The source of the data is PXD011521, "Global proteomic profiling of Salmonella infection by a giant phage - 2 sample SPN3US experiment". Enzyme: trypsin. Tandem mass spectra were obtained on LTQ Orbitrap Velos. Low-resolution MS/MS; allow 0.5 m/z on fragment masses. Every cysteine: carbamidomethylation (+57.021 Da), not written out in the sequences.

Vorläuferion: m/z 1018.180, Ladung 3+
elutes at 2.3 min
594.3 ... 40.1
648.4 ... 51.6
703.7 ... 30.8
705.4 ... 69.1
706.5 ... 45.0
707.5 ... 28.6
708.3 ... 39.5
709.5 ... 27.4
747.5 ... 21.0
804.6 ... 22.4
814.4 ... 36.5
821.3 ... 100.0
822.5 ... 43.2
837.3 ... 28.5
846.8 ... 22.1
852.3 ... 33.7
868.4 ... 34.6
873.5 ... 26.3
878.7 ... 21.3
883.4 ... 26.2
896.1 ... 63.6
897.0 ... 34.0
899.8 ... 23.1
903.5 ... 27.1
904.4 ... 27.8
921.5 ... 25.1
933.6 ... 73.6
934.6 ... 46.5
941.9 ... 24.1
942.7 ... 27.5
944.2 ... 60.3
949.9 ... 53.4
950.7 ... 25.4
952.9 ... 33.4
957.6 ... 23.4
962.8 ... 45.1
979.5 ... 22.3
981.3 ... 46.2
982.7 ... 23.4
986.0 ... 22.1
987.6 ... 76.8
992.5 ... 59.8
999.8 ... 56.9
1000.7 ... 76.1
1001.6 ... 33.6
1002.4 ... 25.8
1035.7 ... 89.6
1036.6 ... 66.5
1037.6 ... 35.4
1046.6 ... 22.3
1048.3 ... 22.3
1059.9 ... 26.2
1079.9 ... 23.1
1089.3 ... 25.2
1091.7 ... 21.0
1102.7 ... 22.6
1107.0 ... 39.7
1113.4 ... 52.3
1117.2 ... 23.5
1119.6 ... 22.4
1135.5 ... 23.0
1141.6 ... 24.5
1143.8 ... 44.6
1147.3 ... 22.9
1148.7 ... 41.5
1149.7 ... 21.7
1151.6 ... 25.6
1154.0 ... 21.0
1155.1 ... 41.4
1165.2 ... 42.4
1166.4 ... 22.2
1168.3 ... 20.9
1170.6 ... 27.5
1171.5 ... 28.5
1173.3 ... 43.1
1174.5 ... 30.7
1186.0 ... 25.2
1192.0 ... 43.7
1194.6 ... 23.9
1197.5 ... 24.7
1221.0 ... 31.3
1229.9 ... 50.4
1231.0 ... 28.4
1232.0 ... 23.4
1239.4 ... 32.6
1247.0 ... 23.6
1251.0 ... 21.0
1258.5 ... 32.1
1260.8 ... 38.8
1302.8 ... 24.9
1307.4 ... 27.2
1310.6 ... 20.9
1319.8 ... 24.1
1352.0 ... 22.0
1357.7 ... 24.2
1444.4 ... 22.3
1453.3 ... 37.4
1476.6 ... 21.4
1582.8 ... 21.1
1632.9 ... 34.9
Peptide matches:
- ISLIHVDVNYSDLYTGLIDVNLGDM[Oxidation]QK via the M+1 peak: possible
- ISLIHVDVN[Deamidated]YSDLYTGLIDVNLGDM[Oxidation]QK: unlikely
- ISLIHVDVNYSDLYTGLIDVN[Deamidated]LGDM[Oxidation]QK: unlikely
Ions assigned, assuming the first: 594.3 -> y5, 821.3 -> y7, 822.5 -> y7 isotope, 896.1 -> b16^2+, 903.5 -> y8-NH3, 949.9 -> y17^2+, 952.9 -> b17^2+, 1035.7 -> y9, 1036.6 -> y9 isotope, 1148.7 -> y10, 1149.7 -> y10 isotope, 1173.3 -> b21^2+, 1229.9 -> b22^2+, 1258.5 -> b23^2+, 1444.4 -> b26-H2O^2+, 1453.3 -> b26^2+, 1582.8 -> y14, 1632.9 -> b14